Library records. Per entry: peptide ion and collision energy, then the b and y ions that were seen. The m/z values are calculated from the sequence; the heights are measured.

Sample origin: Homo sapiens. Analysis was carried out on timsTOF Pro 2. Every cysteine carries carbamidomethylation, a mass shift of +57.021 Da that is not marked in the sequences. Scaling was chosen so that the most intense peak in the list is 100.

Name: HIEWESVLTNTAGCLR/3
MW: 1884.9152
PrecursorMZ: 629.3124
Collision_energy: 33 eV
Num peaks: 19
380.1928 30 b3
441.2112 49 b7²⁺
446.7189 47 y8²⁺
448.2337 19 y3
505.2551 72 y4
548.2771 17 b9²⁺
566.2722 32 b4
576.2922 68 y5
677.3399 84 y6
695.3148 48 b5
782.3468 38 b6
791.3829 78 y7
856.4091 23 b15²⁺
874.9354 9 y15²⁺
881.4152 54 b7
892.4305 100 y8
994.4993 60 b8
1005.5146 26 y9
1095.5470 24 b9

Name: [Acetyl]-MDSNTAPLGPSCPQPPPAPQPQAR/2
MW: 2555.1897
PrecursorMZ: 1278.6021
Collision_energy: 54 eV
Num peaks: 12
471.2674 88 y4
591.2079 84 b5
662.2450 55 b6
696.3787 36 y6
864.4686 40 y8
872.3818 100 b8
961.5214 65 y9
1058.5741 18 y10
1273.5188 45 b12
1283.6855 53 y12
1443.7162 61 y13
1627.8009 23 y15

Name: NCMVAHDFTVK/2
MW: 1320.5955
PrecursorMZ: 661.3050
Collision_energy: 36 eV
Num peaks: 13
246.1812 61 y2
275.0808 81 b2
406.1213 87 b3
494.2973 59 y4
505.1898 100 b4
609.3243 92 y5
713.2858 25 b6
746.3832 90 y6
817.4203 38 y7
828.3127 57 b7
916.4887 47 y8
1047.5292 49 y9
1076.4288 56 b9

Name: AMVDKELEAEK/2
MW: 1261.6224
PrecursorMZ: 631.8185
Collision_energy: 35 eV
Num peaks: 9
347.1925 36 y3
476.2351 62 y4
589.3192 59 y5
674.3178 53 b6
718.3618 91 y6
846.4567 100 y7
916.4445 45 b8
961.4836 75 y8
1060.5521 73 y9

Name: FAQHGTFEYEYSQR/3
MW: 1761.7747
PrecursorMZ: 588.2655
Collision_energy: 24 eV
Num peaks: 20
303.1775 36 y2
341.6614 59 y5²⁺
390.2096 37 y3
423.1931 59 y6²⁺
459.7089 59 b8²⁺
541.2405 46 b9²⁺
541.2518 30 b5
553.2729 31 y4
561.2485 43 y8²⁺
605.7618 100 b10²⁺
642.2994 24 b6
682.3155 46 y5
772.8419 49 y12²⁺
789.3679 29 b7
808.3604 38 y13²⁺
845.3788 30 y6
918.4105 56 b8
974.4214 36 y7
1081.4738 29 b9
1210.5164 25 b10

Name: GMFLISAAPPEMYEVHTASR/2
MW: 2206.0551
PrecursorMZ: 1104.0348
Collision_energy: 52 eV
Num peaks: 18
336.1376 43 b3
434.2358 37 y4
449.2217 100 b4
562.3058 33 b5
571.2947 24 y5
649.3378 19 b6
670.3631 35 y6
720.3749 8 b7
791.4120 43 b8
799.4057 18 y7
888.4648 29 b9
1222.5521 14 y10
1245.6006 52 b12
1319.6049 36 y11
1416.6576 24 y12
1487.6947 28 y13
1558.7318 28 y14
1645.7639 29 y15

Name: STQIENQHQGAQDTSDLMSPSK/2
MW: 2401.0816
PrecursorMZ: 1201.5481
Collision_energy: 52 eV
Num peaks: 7
418.2296 75 y4
430.2296 100 b4
662.3542 87 y6
801.3737 68 b7
938.4326 84 b8
965.4608 57 y9
1080.4878 81 y10

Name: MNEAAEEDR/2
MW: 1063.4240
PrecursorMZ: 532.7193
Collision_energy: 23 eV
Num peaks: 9
246.0907 58 b2
419.1885 69 y3
446.1704 69 b4
548.2311 34 y4
619.2682 28 y5
646.2501 12 b6
690.3053 100 y6
819.3479 42 y7
933.3908 41 y8

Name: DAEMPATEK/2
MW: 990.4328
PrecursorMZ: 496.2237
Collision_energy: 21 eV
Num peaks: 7
316.1139 17 b3
447.1544 54 b4
448.2402 48 y4
545.2930 100 y5
615.2443 36 b6
676.3334 41 y6
805.3760 77 y7

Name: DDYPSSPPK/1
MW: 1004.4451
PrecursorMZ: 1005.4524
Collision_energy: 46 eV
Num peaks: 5
341.2183 100 y3
394.1245 78 b3
612.3351 89 y6
775.3985 10 y7
859.3469 87 b8

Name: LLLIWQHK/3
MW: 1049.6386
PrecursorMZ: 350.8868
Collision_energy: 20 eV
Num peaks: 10
227.1754 61 b2
284.1717 24 y2
356.2005 44 y5²⁺
412.2303 24 y3
412.7425 41 y6²⁺
453.3435 41 b4
469.2845 44 y7²⁺
598.3096 100 y4
711.3937 81 y5
824.4777 33 y6

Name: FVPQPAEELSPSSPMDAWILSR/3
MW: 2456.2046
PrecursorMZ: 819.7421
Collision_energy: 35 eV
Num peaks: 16
472.2554 16 b4
488.3191 63 y4
544.7815 54 y9²⁺
674.3984 31 y5
680.3399 52 y12²⁺
723.8559 47 y13²⁺
745.4355 50 y6
860.4625 37 y7
991.5030 41 y8
993.4855 100 y18²⁺
1011.5146 46 b9
1088.5558 5 y9
1098.5466 66 b10
1175.5878 19 y10
1262.6198 20 y11
1446.7046 9 y13

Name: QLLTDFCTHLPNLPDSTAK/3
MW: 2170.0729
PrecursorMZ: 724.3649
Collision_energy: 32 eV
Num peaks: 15
406.2296 7 y4
456.2816 33 b4
558.7607 49 b9²⁺
618.3093 41 y6
718.3770 21 b6
731.3934 20 y7
800.8931 47 y14²⁺
858.4065 73 y15²⁺
908.9304 100 y16²⁺
926.9485 30 b16²⁺
942.4891 27 y9
965.4724 37 y17²⁺
977.4724 13 b17²⁺
1022.0144 33 y18²⁺
1192.6321 29 y11